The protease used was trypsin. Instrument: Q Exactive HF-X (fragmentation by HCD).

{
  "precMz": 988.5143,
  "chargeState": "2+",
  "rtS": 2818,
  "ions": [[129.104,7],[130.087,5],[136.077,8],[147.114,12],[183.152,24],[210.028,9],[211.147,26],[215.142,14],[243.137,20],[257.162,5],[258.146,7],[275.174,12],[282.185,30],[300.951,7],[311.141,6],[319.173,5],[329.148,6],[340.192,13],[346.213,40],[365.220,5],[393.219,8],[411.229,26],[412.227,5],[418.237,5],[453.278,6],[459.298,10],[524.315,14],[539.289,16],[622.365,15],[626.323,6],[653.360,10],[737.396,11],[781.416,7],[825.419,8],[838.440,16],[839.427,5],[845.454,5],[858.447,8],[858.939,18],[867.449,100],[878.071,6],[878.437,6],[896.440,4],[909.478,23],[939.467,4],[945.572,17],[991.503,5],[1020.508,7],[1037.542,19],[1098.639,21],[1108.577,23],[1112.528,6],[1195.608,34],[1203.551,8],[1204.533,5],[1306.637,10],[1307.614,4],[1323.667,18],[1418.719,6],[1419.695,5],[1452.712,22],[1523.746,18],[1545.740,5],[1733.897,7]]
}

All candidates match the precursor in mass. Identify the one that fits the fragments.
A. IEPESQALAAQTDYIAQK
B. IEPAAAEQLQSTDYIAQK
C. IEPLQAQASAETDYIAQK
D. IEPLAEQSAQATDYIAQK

Candidate D, IEPLAEQSAQATDYIAQK.

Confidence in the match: 99%
Ion assignments: 867.449 = y16²⁺, 346.213 = y3, 1195.608 = y11, 282.185 = internal PLA, 411.229 = internal EPLA, 211.147 = internal PL, 183.152 = internal PL-CO, 1108.577 = y10, 909.478 = y8, 1452.712 = y13, 243.137 = b2, 1037.542 = y9, 858.939 = y16-NH3²⁺, 1523.746 = y14, 1323.667 = y12, 539.289 = internal PLAEQ, 838.440 = y7, 622.365 = y5, 524.315 = b5, 215.142 = a2, 340.192 = b3, 275.174 = y2, 147.114 = y1, 737.396 = y6, 1306.637 = y12-NH3, 459.298 = y4, 653.360 = b6, 858.447 = y16-H2O²⁺, 136.077 = imm. Y, 258.146 = y2-NH3, 781.416 = b7, 1020.508 = y9-NH3, 129.104 = y1-H2O, 1733.897 = y16, 329.148 = internal AEQ, 311.141 = internal AEQ-H2O, 626.323 = internal PLAEQS, 453.278 = b4, 130.087 = y1-NH3, 257.162 = y2-H2O